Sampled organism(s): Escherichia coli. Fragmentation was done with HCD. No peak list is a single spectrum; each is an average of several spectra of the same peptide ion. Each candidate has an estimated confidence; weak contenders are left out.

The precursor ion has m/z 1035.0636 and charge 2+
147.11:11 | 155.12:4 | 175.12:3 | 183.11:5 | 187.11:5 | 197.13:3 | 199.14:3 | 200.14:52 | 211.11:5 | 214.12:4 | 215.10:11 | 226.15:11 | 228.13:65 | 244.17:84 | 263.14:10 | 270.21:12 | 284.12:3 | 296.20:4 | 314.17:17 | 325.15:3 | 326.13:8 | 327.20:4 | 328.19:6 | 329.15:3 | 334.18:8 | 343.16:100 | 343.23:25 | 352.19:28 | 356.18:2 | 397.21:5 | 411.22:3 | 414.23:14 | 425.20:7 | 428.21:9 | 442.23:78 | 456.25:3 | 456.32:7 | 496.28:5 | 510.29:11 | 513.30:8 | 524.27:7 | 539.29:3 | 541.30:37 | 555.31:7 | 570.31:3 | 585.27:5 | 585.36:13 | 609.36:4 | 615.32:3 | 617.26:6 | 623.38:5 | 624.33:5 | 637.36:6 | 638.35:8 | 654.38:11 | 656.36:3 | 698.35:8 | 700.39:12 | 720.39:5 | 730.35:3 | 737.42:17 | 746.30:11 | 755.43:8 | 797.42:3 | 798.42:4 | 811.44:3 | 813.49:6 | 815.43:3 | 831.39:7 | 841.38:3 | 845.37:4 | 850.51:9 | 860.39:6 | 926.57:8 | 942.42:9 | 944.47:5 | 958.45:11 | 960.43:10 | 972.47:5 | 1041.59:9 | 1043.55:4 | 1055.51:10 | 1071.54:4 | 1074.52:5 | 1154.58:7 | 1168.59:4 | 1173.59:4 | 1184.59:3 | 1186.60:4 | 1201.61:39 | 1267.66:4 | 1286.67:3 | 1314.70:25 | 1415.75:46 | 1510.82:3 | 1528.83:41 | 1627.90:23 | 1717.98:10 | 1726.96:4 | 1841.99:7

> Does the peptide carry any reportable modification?
Yes, it is modified: carbamidomethylation on C9.

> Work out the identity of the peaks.
147.11,y1 +K
244.17,y2 +P
343.23,y3 +V
456.32,y4 +I
585.36,y5 +E
700.39,y6 +D
1041.59,y9 +DLL
1201.61,y10 +C[+57.0215]
1314.70,y11 +I
1415.75,y12 +T
1528.83,y13 +L
1627.90,y14 +V
1841.99,y16 +DV
228.13,b2 +NI
343.16,b3 +D
442.23,b4 +V
541.30,b5 +V
654.38,b6 +L
755.43,b7 +T
226.15,y2-18
1184.59,y10-17
1510.82,y13-18
211.11,b2-17
325.15,b3-18
326.13,b3-17
425.20,b4-17
524.27,b5-17
637.36,b6-17
737.42,b7-18
850.51,b8-18
200.14,a2
414.23,a4
513.30,a5
187.11,int(DV-28)
197.13,int(VP)
199.14,int(VV)
215.10,int(DV)
314.17,int(DVV)
328.19,int(IDV)

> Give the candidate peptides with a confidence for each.
NIDVVLTIC[+57.0215]DLLDEIVPK - 99%

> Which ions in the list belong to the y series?
y1, y2, y3, y4, y5, y6, y9, y10, y11, y12, y13, y14 and y16.